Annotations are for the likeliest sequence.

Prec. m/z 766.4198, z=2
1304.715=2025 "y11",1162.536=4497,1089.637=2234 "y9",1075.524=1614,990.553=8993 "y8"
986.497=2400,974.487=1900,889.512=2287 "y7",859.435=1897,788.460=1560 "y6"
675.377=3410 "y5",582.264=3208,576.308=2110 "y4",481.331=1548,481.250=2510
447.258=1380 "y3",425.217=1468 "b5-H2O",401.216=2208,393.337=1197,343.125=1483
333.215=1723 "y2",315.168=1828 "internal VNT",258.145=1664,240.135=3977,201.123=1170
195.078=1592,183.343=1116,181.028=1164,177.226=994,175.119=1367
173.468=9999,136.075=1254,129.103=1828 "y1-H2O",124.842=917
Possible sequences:
  AGVNTVTTLVENK[+58.0055]K - 0.75
  something unlisted - 0.25

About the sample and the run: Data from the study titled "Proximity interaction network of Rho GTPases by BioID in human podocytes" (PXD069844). Taxon: Homo sapiens. Experimental condition: material: immortalized podocytes, streptavidin pulldown; treatment: BioID bait Cdc42; genotype: wild type. The enzyme used for digestion was trypsin. MS used: Orbitrap Fusion.